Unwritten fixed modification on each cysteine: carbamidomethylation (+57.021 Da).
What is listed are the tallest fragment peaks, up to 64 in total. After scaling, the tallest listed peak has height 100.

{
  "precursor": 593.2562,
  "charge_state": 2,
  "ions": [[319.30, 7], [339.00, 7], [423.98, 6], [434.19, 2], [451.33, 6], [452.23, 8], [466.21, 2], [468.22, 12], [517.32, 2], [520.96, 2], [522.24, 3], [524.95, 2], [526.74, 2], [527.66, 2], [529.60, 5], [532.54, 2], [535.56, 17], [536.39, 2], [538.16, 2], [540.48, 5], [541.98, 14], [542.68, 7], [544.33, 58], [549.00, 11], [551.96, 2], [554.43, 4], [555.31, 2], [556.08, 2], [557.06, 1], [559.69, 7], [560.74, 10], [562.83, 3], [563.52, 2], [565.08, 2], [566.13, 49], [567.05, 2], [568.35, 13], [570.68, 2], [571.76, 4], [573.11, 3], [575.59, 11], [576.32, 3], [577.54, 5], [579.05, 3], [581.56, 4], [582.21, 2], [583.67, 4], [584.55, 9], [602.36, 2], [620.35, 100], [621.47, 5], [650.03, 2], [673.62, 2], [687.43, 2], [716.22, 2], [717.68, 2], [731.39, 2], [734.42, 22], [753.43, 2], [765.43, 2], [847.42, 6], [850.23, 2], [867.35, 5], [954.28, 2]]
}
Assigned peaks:
  319.30 y3
  620.35 y6
  734.42 y7
  847.42 y8
  339.00 b3
  452.23 b4
  566.13 b5
  867.35 b8
  468.22 b5-H3PO4
  544.33 prec-H3PO4^2
  584.55 prec-H2O^2
  567.05 b5 M+1
  621.47 y6 M+1
Best match: S[Phospho]GNLNPGFSGR
Probability: 0.99
Formula: C46H73N16O19P
Theoretical neutral mass: 1184.4976 Da
Bonds covered: 4 of 10
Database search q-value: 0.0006

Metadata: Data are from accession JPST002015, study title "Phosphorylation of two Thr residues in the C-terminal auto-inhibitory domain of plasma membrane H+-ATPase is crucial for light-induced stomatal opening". Species of origin: Arabidopsis thaliana. Conditions of this sample: material: guard cell protoplasts; extract: phosphopeptides (HAMMOC enrichment). Proteolytic enzyme: trypsin. Acquisition was done on LTQ Orbitrap. MS2 resolution: low (0.5 m/z tolerance).